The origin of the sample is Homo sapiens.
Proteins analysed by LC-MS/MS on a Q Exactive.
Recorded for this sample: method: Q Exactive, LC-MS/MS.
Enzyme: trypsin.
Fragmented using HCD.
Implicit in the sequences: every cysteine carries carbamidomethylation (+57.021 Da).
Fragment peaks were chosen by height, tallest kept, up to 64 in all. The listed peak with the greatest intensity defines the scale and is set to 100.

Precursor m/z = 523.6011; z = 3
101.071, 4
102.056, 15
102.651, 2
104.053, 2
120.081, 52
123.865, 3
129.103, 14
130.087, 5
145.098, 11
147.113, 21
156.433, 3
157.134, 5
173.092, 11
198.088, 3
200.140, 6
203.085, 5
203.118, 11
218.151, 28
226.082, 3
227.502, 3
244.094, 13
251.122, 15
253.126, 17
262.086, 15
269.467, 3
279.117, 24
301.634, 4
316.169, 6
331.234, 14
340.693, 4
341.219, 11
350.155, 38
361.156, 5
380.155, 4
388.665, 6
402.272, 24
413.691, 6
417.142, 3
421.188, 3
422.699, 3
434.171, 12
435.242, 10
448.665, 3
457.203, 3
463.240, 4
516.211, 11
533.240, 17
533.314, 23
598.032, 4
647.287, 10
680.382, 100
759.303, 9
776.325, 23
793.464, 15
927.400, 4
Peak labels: {"y6": 680.38, "F immonium": 120.08, "int. FMA": 350.16, "y2": 218.15, "int. FM": 279.12, "y4": 402.27, "b7": 776.33, "y5": 533.31, "y1": 147.11, "b5": 533.24, "E immonium": 102.06, "int. FM-CO": 251.12, "y7": 793.46, "int. M[Oxidation]N": 262.09, "y3": 331.23, "y1-H2O": 129.10, "int. NE": 244.09, "b4": 434.17, "a2": 145.10, "b5-NH3": 516.21, "b2": 173.09, "b6": 647.29, "b7-NH3": 759.30, "y2-H2O": 200.14, "int. MAI": 316.17, "int. M[Oxidation]NV": 361.16, "int. MA": 203.09, "y1-NH3": 130.09, "int. IFMA": 463.24, "y6²⁺": 340.69, "int. NE-H2O": 226.08, "b4-NH3": 417.14, "int. NVNE": 457.20, "M immonium": 104.05}
Hits:
#1 TAM[Oxidation]NVNEIFMAIAK, probability 75%
#2 TSMNVNEIFMAIAK, probability 25%
Measured neutral mass: 1567.781 Da